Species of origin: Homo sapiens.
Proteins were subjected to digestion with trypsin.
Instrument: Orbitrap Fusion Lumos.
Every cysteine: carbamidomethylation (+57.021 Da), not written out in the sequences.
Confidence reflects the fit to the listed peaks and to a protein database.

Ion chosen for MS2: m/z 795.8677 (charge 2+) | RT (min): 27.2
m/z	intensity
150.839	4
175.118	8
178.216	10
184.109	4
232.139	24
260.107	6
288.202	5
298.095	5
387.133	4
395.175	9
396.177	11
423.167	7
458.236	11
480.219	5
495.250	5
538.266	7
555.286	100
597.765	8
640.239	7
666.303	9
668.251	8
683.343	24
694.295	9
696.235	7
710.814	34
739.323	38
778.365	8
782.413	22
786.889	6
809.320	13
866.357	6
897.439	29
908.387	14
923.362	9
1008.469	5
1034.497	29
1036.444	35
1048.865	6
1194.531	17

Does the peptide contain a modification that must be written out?
No modification to report.

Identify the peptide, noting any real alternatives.
IGPECHDVQPPEGR, 0.99

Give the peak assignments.
555.286 -> y5; 739.323 -> y13²⁺; 1036.444 -> b9; 710.814 -> y12²⁺; 897.439 -> y8; 1034.497 -> y9; 232.139 -> y2; 683.343 -> y6; 782.413 -> y7; 1194.531 -> y10; 908.387 -> b8; 809.320 -> b7; 458.236 -> y4; 694.295 -> b6; 666.303 -> a6; 175.118 -> y1; 597.765 -> y10²⁺; 480.219 -> internal HDVQ; 298.095 -> internal CH; 387.133 -> internal PEC

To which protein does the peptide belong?
Pleckstrin homology domain-containing family B member 1 (PLEKHB1, Q9UF11), residues 77 to 90.